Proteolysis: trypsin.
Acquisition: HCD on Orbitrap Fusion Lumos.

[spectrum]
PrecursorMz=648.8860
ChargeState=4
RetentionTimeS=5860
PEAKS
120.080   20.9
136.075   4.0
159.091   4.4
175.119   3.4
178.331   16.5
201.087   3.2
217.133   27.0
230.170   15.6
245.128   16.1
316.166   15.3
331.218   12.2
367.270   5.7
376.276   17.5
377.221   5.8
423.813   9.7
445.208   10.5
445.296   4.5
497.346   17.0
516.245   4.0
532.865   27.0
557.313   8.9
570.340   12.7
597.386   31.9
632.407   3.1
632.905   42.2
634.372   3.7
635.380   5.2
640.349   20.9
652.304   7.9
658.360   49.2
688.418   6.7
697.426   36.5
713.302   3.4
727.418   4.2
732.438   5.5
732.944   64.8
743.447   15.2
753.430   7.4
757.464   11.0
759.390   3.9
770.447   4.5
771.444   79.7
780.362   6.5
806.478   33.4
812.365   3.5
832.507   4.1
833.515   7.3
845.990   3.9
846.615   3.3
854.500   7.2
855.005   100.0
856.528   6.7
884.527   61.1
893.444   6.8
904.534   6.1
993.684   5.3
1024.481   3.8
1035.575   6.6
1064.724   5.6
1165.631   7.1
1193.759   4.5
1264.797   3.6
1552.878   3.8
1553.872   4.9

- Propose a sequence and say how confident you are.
  (tmt)-TPETLLPFAEAEAFLK(tmt)K(tmt)
Confidence: 99%
Close rivals: none

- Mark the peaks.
  120.080 is imm F, 201.087 is internal-AE, 217.133 is internal-PF-CO, 230.170 is intact tag, 245.128 is internal-PF, 316.166 is internal-PFA, 331.218 is b1, 367.270 is y2^2+, 376.276 is y1, 423.813 is y3^2+, 445.208 is internal-PFAE, 497.346 is y4^2+, 516.245 is internal-PFAEA, 532.865 is y5^2+, 557.313 is b3, 570.340 is y11^3+, 597.386 is y6^2+, 632.905 is y7^2+, 640.349 is b4-H2O, 658.360 is b4, 688.418 is y8-H2O^2+, 697.426 is y8^2+, 732.944 is y9^2+, 743.447 is a5, 753.430 is b5-H2O, 771.444 is b5, 806.478 is y10^2+, 846.615 is y3, 855.005 is y11^2+, 856.528 is a6, 884.527 is b6, 993.684 is y4, 1064.724 is y5, 1193.759 is y6, 1264.797 is y7

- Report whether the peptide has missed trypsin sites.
  Yes, 1; the enzyme did not cut after K16.